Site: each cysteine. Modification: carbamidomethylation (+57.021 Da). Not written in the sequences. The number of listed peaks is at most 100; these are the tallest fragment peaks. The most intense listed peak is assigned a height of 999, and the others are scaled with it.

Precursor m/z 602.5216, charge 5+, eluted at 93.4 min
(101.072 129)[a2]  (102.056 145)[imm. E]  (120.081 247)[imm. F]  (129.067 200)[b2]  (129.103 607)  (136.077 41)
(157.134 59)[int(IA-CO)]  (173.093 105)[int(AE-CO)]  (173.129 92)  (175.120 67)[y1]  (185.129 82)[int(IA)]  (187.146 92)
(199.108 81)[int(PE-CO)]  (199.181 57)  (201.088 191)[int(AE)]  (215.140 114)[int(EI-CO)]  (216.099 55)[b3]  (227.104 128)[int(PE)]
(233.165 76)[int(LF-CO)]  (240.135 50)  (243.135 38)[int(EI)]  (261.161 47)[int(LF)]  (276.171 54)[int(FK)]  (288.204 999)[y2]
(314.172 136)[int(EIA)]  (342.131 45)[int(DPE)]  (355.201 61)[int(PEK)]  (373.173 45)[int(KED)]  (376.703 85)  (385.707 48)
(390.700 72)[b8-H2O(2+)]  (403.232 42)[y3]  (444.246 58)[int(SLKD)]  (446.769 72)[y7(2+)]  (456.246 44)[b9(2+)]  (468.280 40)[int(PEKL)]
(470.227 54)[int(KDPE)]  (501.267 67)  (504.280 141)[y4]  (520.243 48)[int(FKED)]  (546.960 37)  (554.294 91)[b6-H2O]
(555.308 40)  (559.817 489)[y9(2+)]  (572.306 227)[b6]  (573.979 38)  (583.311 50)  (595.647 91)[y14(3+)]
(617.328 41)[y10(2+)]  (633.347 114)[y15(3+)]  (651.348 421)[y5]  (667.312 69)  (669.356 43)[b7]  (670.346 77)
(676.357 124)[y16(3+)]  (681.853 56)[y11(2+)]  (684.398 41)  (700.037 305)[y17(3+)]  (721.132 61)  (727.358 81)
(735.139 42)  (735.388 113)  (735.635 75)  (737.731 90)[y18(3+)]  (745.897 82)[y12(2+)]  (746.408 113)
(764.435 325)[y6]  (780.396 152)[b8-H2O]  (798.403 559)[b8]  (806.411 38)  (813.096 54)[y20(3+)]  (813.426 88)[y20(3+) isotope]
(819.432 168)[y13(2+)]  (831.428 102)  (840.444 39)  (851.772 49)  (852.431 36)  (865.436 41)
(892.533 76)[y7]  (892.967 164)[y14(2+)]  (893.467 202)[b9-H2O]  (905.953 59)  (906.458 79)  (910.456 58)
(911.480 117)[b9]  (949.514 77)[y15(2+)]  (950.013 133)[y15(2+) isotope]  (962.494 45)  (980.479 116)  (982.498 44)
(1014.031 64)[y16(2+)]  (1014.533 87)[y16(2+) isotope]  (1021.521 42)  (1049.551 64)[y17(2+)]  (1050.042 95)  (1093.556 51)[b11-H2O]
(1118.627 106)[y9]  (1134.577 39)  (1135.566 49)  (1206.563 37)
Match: AGSLKDPEIAELFFKEDPEKLFTDLR
Confidence: 99%
Formula: C138H214N32O43
Error: +5.8 ppm
Order taken from the database: A1-G2, L4-D6, P18-E19

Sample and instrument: Origin (species): Homo sapiens. Recorded for this sample: extract: whole proteome; method: triplex SILAC (light/medium/heavy), basic reversed-phase fractionation, Q Exactive; silac mix: light DMSO, medium lenalidomide 1 uM, heavy lenalidomide 10 uM; fraction: 14. Proteolysis: trypsin. Method used for fragmentation: HCD.